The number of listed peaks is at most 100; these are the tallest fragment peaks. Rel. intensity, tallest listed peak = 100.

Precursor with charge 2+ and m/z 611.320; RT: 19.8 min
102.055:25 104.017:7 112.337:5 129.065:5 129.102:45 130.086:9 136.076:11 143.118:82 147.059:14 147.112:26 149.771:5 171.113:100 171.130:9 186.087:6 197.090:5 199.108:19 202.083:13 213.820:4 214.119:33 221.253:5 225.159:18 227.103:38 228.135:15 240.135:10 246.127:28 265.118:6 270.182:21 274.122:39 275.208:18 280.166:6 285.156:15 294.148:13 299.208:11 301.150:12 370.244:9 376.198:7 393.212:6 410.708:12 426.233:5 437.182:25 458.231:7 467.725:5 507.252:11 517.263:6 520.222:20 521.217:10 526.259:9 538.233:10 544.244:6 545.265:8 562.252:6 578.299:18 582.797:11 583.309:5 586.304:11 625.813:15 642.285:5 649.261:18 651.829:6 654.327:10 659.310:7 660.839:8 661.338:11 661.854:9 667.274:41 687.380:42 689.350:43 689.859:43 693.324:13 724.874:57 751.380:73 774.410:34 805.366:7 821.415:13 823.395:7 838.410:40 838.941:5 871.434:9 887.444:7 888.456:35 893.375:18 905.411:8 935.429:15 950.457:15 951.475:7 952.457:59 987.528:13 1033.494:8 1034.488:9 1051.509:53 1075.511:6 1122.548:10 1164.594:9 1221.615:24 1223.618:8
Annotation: y1 (147.112), y2 (294.148), y3 (393.212), y4 (507.252), y5 (654.327), y6 (751.380), y6++ (376.198), y7 (838.410), y8 (952.457), y9 (1051.509), y9++ (526.259), y10 (1122.548), b2 (171.113), b3 (270.182), b10 (1075.511), y1-H2O (129.102), y1-NH3 (130.086), y6-CH4SO (687.380), y7-CH4SO (774.410), y7-H2O++ (410.708), y8-CH4SO (888.456), y8-NH3 (935.429), y8-H2O++ (467.725), y9-CH4SO (987.528), y9-H2O (1033.494), y9-NH3 (1034.488), y9-H2O++ (517.263), a2 (143.118), internal AVN (285.156), internal VNS (301.150)
Best candidate: VAVNSPFNVM(ox)K 99%
Molecular formula: C54H88N14O16S
Monoisotopic mass: 1220.6223 Da
Share of listed intensity explained: 46%
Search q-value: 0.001
Species: Eubacterium maltosivorans
Neutral mass: 1220.625 Da
Order not fixed by the main ion series: none

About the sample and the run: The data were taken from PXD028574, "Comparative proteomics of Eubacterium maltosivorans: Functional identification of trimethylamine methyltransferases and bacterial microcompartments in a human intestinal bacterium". Sample from Eubacterium maltosivorans. Eubacterium maltosivorans, a human gut bacterium, was grown on different quaternary amines (carnitine, choline, betaine) and a further condition to identify proteins such as trimethylamine methyltransferases and bacterial microcompartment proteins involved in their degradation. Each condition was done in two biological replicates and analysed by shotgun proteomics. Sample details: material: cells; medium: basal medium with 2.5 g/L peptone and 2.5 g/L yeast extract; treatment: carnitine; dose: 20 mM; time: late exponential phase. The proteins underwent trypsin digestion. Instrument: Orbitrap Exploris 480 (fragmentation by HCD).